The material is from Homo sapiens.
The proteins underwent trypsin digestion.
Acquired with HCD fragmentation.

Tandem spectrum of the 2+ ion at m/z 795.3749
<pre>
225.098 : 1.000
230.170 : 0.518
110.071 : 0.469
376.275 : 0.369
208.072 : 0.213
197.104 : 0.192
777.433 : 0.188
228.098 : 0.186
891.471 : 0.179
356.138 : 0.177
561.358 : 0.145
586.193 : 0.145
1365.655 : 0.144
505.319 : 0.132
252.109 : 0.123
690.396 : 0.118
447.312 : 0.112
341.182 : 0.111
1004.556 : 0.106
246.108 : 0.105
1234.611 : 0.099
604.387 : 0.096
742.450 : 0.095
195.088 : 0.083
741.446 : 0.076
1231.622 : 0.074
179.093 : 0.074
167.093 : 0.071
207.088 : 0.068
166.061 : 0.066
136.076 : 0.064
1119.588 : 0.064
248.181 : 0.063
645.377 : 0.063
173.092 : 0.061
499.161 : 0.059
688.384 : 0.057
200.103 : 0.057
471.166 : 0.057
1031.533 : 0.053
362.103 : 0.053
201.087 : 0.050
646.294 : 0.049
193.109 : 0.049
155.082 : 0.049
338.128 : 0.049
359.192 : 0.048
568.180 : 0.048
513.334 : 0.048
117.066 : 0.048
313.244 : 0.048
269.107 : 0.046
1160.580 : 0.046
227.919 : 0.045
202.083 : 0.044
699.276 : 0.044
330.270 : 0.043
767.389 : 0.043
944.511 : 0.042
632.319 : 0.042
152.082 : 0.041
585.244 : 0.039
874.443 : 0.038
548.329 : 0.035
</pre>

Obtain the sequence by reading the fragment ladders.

The neutral mass calculated from the precursor m/z 795.3749 and charge 2+ is 1588.735 Da.

Reading the y ions from the C-terminus, with water plus a proton (19.018) as the start:
y1 376.275: +357.257 = K(+229.16)
y2 447.312: +71.037 = A
y3 561.358: +114.046 = N
y4 690.396: +129.038 = E
y5 777.433: +87.037 = S
y6 891.471: +114.038 = N
y7 1004.556: +113.085 = L/I
y8 1119.588: +115.032 = D
y9 1234.611: +115.023 = D
y10 1365.655: +131.044 = M
Delta (MH+ - last y): 224.09 = a gap (could be H + S, in either order)

b-ion series, N-terminus onward, starting at 1.007 (a proton):
b2 225.098: +224.091 = a gap (could be H + S, in either order)
b3 356.138: +131.040 = M
b4 471.166: +115.028 = D
b5 586.193: +115.027 = D
b6 699.276: +113.083 = L/I

These singly charged ions give only part of the sequence: {224.091}MDDLNSENAK[TMT6plex]. Read L as L or I.

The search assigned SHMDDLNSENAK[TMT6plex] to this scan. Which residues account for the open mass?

224.091 = SH (calculated 224.091)
Whole peptide: calculated 1588.735 Da, measured 1588.735.

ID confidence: 99%
Ions assigned: 110.071: Imm-H | 197.104: a2 | 202.083: int NS | 207.088: b2-H2O | 225.098: b2 | 230.170: whole tag | 269.107: int HM | 338.128: b3-H2O | 356.138: b3 | 362.103: int MDD | 376.275: y1 | 447.312: y2 | 471.166: b4 | 499.161: int HMDD | 561.358: y3 | 568.180: b5-H2O | 586.193: b5 | 690.396: y4 | 699.276: b6 | 777.433: y5 | 874.443: y6-NH3 | 891.471: y6 | 1004.556: y7 | 1119.588: y8 | 1234.611: y9 | 1365.655: y10